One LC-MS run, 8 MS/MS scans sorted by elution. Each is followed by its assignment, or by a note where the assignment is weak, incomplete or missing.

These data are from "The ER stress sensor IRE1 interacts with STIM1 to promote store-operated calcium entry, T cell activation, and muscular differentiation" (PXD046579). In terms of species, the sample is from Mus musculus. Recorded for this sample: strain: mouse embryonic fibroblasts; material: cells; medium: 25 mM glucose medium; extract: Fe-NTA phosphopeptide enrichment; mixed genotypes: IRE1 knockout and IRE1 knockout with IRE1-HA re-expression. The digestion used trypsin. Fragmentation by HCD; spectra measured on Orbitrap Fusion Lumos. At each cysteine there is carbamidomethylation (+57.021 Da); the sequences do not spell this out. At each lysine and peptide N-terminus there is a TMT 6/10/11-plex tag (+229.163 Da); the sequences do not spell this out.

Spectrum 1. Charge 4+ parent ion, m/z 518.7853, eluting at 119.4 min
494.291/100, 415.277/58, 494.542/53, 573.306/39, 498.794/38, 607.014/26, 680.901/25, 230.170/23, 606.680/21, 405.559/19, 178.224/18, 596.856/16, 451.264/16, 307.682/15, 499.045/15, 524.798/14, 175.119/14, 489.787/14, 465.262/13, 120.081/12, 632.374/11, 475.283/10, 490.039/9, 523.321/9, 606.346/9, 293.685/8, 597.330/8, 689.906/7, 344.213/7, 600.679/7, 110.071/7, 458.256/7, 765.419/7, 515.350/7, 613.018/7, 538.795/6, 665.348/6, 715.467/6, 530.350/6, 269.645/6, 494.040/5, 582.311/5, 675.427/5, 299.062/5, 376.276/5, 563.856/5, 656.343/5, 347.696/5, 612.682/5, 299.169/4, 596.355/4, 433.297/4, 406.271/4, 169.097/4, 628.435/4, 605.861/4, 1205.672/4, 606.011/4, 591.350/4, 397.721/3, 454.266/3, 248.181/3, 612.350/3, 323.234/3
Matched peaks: 175.119 -> y1 +R | 323.234 -> y3++ +LK | 415.277 -> y5++ +PS | 344.213 -> b1 +N | 458.256 -> b2 +N | 307.682 -> b3++ +R | 465.262 -> b6++ +PAF | 538.795 -> b7++ +F | 515.350 -> y2-NH3 | 628.435 -> y3-NH3 | 715.467 -> y4-NH3 | 406.271 -> y5-H2O++ | 523.321 -> y7-H3PO4++ | 596.856 -> y8-H3PO4++ | 632.374 -> y9-H3PO4++ | 680.901 -> y10-H3PO4++ | 597.330 -> b3-NH3 | 299.169 -> b3-NH3++ | 347.696 -> b4-NH3++ | 765.419 -> b5-NH3 | 573.306 -> b8-H3PO4++ | 665.348 -> b10-H3PO4++ | 494.291 -> precursor-H3PO4++++ | 169.097 -> internal PA | 120.081 -> immonium F | 230.170 -> intact tag | 494.542 -> precursor-H3PO4++++ iso1
Ranking:
#1 NNRPAFFS[Phospho]PSLKR (98%)
Cleavages seen: 8 of 12

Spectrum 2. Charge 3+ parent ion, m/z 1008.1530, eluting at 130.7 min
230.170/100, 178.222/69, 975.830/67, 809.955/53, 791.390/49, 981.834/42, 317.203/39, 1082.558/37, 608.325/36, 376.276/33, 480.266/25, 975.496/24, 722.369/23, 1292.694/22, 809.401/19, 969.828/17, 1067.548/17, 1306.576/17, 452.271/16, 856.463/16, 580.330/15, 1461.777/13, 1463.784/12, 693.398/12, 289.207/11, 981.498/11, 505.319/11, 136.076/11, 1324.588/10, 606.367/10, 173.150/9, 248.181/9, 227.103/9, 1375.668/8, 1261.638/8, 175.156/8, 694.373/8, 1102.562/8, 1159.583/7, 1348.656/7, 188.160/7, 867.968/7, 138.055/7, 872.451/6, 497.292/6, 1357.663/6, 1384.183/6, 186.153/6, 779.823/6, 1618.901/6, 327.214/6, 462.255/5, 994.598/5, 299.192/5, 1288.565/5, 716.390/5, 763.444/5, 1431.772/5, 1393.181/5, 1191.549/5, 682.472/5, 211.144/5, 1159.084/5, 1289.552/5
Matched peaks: 376.276 -> y1 +K | 505.319 -> y2 +E | 606.367 -> y3 +T | 693.398 -> y4 +S | 856.463 -> y5 +Y | 1082.558 -> y7 +PE | 1292.694 -> y9 +PL | 1618.901 -> y12 +GIR | 809.955 -> y12++ | 1067.548 -> y17++ | 317.203 -> b1 +S | 480.266 -> b2 +Y | 608.325 -> b3 +Q | 722.369 -> b4 +N | 1431.772 -> y10-NH3 | 716.390 -> y10-NH3++ | 1159.084 -> y19-H3PO4++ | 462.255 -> b2-H2O | 791.390 -> b5-H3PO4 | 1191.549 -> b9-H3PO4 | 1306.576 -> b10-H3PO4 | 289.207 -> a1 | 452.271 -> a2 | 580.330 -> a3 | 694.373 -> a4 | 211.144 -> internal PL | 227.103 -> internal PE | 327.214 -> internal GIR | 136.076 -> immonium Y | 230.170 -> intact tag | 1159.583 -> y19-H3PO4++ iso1
Ranking:
#1 SYQNS[Phospho]PSSEDGIRPLPEYSTEK (75%)
#2 SYQNSPS[Phospho]SEDGIRPLPEYSTEK (20%)
Protein's organism: Mus musculus

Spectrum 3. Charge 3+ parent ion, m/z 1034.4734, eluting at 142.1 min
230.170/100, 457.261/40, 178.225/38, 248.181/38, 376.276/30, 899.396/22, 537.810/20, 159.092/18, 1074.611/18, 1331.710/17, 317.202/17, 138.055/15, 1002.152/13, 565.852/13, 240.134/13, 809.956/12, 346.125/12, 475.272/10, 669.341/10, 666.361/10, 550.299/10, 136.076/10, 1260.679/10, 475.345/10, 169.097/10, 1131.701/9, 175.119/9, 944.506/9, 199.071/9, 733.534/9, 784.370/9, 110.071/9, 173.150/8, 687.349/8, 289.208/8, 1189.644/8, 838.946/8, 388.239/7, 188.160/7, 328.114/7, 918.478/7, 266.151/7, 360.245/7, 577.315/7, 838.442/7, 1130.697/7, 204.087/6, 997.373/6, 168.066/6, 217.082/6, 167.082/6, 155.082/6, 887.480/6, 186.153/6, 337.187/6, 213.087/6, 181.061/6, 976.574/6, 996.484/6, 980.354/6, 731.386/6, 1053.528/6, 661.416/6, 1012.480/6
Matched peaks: 376.276 -> y1 +K | 661.416 -> y3 +ER | 1074.611 -> y7 | 537.810 -> y7++ | 1189.644 -> y8 +D | 1260.679 -> y9 +A | 1331.710 -> y10 +A | 666.361 -> y10++ | 996.484 -> y16++ | 317.202 -> b1 +S | 388.239 -> b2 +A | 997.373 -> b7 | 887.480 -> y5-NH3 | 944.506 -> y6-NH3 | 457.261 -> b3-H3PO4 | 669.341 -> b5-H3PO4 | 784.370 -> b6-H3PO4 | 899.396 -> b7-H3PO4 | 1012.480 -> b8-H3PO4 | 289.208 -> a1 | 360.245 -> a2 | 328.114 -> internal PDD | 159.092 -> immonium W | 230.170 -> intact tag
Ranking:
#1 SAS[Phospho]PDDDLGSSNWEAADLGNEERK (99%)
Cleavages seen: 10 of 23; Protein's organism: Mus musculus

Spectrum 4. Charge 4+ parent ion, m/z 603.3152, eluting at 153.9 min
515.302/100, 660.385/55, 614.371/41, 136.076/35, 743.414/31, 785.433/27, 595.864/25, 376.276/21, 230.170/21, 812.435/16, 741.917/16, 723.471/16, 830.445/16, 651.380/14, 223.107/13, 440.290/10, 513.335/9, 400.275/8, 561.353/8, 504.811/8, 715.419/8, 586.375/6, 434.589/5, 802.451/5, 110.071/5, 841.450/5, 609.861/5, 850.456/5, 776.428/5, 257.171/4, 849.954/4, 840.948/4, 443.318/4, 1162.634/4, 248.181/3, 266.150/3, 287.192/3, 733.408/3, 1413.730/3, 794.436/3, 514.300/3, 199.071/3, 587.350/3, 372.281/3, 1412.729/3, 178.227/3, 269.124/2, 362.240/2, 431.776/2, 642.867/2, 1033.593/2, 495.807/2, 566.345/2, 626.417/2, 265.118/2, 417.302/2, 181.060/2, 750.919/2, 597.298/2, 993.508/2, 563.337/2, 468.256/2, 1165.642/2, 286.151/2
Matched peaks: 376.276 -> y1 +K | 513.335 -> y2 +H | 257.171 -> y2++ | 626.417 -> y3 +L | 723.471 -> y4 +P | 362.240 -> y4++ | 440.290 -> y5++ +R | 504.811 -> y6++ +E | 561.353 -> y7++ +L | 287.192 -> b1 +G | 400.275 -> b2 +L | 515.302 -> b3 +D | 614.371 -> b4 +V | 743.414 -> b5 +E | 830.445 -> b6 +S | 993.508 -> b7 +Y | 431.776 -> y5-NH3++ | 495.807 -> y6-H2O++ | 595.864 -> y8-H3PO4++ | 660.385 -> y9-H3PO4++ | 741.917 -> y10-H3PO4++ | 785.433 -> y11-H3PO4++ | 849.954 -> y12-H3PO4++ | 812.435 -> b6-H2O | 372.281 -> a2 | 586.375 -> a4 | 715.419 -> a5 | 802.451 -> a6 | 286.151 -> internal ER | 110.071 -> immonium H | 136.076 -> immonium Y | 230.170 -> intact tag | 850.456 -> y12-H3PO4++ iso1
Ranking:
#1 GLDVESYES[Phospho]LERPLHK (99%)
Cleavages seen: 14 of 15; Protein's organism: Mus musculus

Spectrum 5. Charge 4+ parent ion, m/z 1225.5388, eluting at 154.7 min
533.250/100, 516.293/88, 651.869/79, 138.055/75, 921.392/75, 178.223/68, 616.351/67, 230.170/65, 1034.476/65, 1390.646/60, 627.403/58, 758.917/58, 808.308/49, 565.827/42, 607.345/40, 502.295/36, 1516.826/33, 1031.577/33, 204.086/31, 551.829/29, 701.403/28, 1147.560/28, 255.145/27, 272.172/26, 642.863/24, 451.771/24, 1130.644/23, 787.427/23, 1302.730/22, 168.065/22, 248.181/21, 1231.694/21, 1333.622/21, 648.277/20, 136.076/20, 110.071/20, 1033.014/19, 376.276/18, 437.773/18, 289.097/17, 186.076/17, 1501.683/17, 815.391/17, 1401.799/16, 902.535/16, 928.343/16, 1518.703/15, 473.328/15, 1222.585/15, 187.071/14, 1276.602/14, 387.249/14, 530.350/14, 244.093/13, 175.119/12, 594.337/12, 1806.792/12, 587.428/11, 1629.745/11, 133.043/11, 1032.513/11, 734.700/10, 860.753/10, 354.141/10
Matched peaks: 175.119 -> y1 +R | 272.172 -> y2 +P | 533.250 -> y4 +TC | 648.277 -> y5 +D | 808.308 -> y6 +C | 921.392 -> y7 +L | 1034.476 -> y8 +I | 1147.560 -> y9 +I | 1276.602 -> y10 +E | 1333.622 -> y11 +G | 1390.646 -> y12 +G | 1518.703 -> y13 +Q | 1806.792 -> y15 +CQ | 587.428 -> b1 +K | 387.249 -> b3++ +GE | 902.535 -> b4 +E | 451.771 -> b4++ | 1031.577 -> b5 +E | 516.293 -> b5++ | 1130.644 -> b6 +V | 565.827 -> b6++ | 1231.694 -> b7 +T | 616.351 -> b7++ | 1302.730 -> b8 +A | 651.869 -> b8++ | 1401.799 -> b9 +V | 701.403 -> b9++ | 1516.826 -> b10 +D | 758.917 -> b10++ | 787.427 -> b11++ +G | 255.145 -> y2-NH3 | 1501.683 -> y13-NH3 | 1629.745 -> y14-NH3 | 607.345 -> b7-H2O++ | 642.863 -> b8-H2O++ | 1032.513 -> b15-H3PO4++ | 1222.585 -> b18-H3PO4++ | 187.071 -> internal GE | 244.093 -> internal QD | 289.097 -> internal CQ | 110.071 -> immonium H | 133.043 -> immonium C(cam) | 136.076 -> immonium Y | 230.170 -> intact tag | 1033.014 -> b15-H3PO4++ iso1
Ranking:
#1 KGEEEVTAVDGYET[Phospho]DHQDYCEVCQQGGEIILCDTCPR (99%)
Cleavages seen: 23 of 36; Protein's organism: Mus musculus

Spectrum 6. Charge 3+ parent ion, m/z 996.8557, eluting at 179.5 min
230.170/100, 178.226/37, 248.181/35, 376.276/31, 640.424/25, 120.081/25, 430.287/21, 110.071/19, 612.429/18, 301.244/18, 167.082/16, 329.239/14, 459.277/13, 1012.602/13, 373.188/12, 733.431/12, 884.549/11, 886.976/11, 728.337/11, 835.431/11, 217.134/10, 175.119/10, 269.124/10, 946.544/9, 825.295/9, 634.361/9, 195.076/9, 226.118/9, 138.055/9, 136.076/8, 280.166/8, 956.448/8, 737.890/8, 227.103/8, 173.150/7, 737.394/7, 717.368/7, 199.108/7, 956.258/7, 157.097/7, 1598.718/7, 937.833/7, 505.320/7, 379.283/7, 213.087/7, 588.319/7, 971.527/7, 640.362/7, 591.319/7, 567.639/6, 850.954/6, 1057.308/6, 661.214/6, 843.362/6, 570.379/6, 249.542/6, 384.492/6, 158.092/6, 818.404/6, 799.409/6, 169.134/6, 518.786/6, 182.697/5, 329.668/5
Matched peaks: 376.276 -> y1 +K | 505.320 -> y2 +E | 634.361 -> y3 +E | 733.431 -> y4 +V | 946.544 -> y6 +NV | 329.239 -> b1 +V | 430.287 -> b2 +T | 640.424 -> b4 +PL | 884.549 -> b6 +PF | 1012.602 -> b7 +Q | 301.244 -> a1 | 612.429 -> a4 | 373.188 -> internal PFQ | 110.071 -> immonium H | 120.081 -> immonium F | 230.170 -> intact tag
Ranking:
#1 VTPLPFQPQASSHET[Phospho]LNVVEEK (35%)
#2 VTPLPFQPQASS[Phospho]HETLNVVEEK (30%)
#3 VTPLPFQPQAS[Phospho]SHETLNVVEEK (25%)
Protein's organism: Mus musculus

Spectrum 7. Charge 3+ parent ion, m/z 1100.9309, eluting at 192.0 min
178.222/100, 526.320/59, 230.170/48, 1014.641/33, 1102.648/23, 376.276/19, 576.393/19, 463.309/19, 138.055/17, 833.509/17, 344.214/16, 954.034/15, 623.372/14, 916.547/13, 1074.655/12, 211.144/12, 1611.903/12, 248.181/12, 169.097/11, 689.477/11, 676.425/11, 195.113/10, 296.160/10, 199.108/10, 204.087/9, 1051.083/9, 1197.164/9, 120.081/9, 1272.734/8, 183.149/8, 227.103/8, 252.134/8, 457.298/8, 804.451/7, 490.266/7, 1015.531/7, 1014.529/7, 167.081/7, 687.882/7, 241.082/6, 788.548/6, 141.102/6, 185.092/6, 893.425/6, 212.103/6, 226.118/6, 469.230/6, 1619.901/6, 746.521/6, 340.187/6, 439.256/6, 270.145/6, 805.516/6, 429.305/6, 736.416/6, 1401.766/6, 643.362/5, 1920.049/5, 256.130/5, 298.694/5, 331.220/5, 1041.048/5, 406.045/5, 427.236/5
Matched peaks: 376.276 -> y1 +K | 463.309 -> y2 +S | 576.393 -> y3 +L | 689.477 -> y4 +L | 788.548 -> y5 +V | 1014.641 -> y7 +PE | 1272.734 -> y9 +EE | 1401.766 -> y10 +E | 1611.903 -> y12 +PL | 954.034 -> y15++ +PPT | 1051.083 -> y17++ +PP | 344.214 -> b1 +N | 457.298 -> b2 +L | 526.320 -> b3-H3PO4 | 623.372 -> b4-H3PO4 | 833.509 -> b6-H3PO4 | 1014.529 -> b7-H2O | 1102.648 -> b9-H3PO4 | 429.305 -> a2 | 252.134 -> internal TPA-H2O | 270.145 -> internal TPA | 296.160 -> internal PPT | 340.187 -> internal PLE | 439.256 -> internal PEVL | 469.230 -> internal PLEE | 490.266 -> internal PPPPT | 230.170 -> intact tag | 1015.531 -> b7-H2O iso1
Ranking:
#1 NLS[Phospho]PPLTPAPPPPTPLEEEPEVLLSK (99%)
Cleavages seen: 13 of 25; Protein's organism: Mus musculus

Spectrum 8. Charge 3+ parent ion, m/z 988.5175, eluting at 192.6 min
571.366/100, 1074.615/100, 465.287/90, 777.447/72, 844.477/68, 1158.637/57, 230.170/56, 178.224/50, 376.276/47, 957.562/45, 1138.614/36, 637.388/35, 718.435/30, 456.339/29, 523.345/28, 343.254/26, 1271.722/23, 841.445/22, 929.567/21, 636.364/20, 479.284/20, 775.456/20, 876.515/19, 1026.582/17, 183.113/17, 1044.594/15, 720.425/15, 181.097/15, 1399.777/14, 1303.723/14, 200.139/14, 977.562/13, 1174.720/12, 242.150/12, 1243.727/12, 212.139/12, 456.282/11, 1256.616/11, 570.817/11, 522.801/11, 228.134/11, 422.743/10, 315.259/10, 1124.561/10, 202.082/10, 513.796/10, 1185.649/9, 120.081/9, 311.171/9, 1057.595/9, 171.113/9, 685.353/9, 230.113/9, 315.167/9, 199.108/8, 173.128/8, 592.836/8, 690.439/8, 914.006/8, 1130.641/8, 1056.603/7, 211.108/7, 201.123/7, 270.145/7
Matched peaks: 376.276 -> y1 +K | 523.345 -> y2 +F | 637.388 -> y3 +N | 841.445 -> y5 +GM[Oxidation] | 1138.614 -> y8 +PTV | 343.254 -> b1 +L | 456.339 -> b2 +L | 571.366 -> b3 +D | 718.435 -> b4 +F | 775.456 -> b5 +G | 1256.616 -> b9 | 720.425 -> y4-CH4SO | 777.447 -> y5-CH4SO | 876.515 -> y6-CH4SO | 977.562 -> y7-CH4SO | 1074.615 -> y8-CH4SO | 1303.723 -> y10-CH4SO | 844.477 -> b6-H3PO4 | 957.562 -> b7-H3PO4 | 1044.594 -> b8-H3PO4 | 1124.561 -> b8-H2O | 1158.637 -> b9-H3PO4 | 1271.722 -> b10-H3PO4 | 1399.777 -> b11-H3PO4 | 315.259 -> a1 | 690.439 -> a4 | 171.113 -> internal PT-CO | 173.128 -> internal LS-CO | 181.097 -> internal PT-H2O | 183.113 -> internal LS-H2O | 199.108 -> internal PT | 200.139 -> internal NL-CO | 201.123 -> internal LS | 202.082 -> internal SN | 228.134 -> internal NL | 230.113 -> internal TQ | 242.150 -> internal LQ | 315.167 -> internal LSN | 120.081 -> immonium F | 230.170 -> intact tag
Ranking:
#1 LLDFGS[Phospho]LSNLQVTQPTVGM[Oxidation]NFK (99%)
Cleavages seen: 11 of 21; Protein's organism: Mus musculus